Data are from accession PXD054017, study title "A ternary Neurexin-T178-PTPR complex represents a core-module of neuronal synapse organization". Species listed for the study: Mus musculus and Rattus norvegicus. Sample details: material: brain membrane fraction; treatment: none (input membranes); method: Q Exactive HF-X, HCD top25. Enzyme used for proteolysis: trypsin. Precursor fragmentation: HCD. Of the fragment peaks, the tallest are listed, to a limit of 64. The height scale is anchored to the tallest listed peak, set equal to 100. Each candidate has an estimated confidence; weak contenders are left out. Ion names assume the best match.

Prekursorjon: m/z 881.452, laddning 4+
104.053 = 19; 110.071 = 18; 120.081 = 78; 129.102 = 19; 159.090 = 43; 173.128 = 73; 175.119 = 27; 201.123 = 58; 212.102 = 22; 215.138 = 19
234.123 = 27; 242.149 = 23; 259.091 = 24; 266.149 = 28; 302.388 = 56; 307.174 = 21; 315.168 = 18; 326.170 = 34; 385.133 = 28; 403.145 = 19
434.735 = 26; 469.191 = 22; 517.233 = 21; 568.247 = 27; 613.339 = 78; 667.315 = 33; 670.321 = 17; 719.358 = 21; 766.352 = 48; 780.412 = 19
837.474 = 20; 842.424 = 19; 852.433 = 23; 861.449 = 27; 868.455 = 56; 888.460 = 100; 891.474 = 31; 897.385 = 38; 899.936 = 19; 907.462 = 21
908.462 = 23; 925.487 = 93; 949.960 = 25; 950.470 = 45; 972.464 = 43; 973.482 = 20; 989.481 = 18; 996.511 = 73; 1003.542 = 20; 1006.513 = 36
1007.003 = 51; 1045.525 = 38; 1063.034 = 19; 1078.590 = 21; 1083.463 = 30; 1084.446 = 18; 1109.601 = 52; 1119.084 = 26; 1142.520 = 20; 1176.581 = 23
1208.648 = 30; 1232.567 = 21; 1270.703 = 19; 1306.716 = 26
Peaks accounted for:
ion	m/z
y_1	175.12
y_6	613.34
y_6++	307.17
y_9	868.46
y_9++	434.74
y_10	925.49
y_11	996.51
y_12	1109.60
y_13	1208.65
y_18++	888.46
y_20++	973.48
y_22++	1045.53
y_23++	1119.08
b_2	201.12
b_9	972.46
y_10-H2O	907.46
y_10-NH3	908.46
b_6-H2O	670.32
a_2	173.13
int(GPG)	212.10
int(QL)	242.15
int(VTN)	315.17
int(IPD)	326.17
int(PDFHA)	568.25
int(PDFHAV)	667.32
Imm-M	104.05
Imm-H	110.07
Imm-F	120.08
Interpretation: SLMDQLQGVVTNFGSGIPDFHAVLAGPGTPGNGLR (very likely)
Modified residues: none | Chemical formula: C155H244N44O48S | Theoretical neutral mass: 3521.7725 Da | Share of listed intensity explained: 54% | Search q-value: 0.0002 | Residues whose order the peaks leave open: S1-L2, M3-V9, V10-N12, G14-S15, G16-I17, P18-A22, P27-T29, P30-L34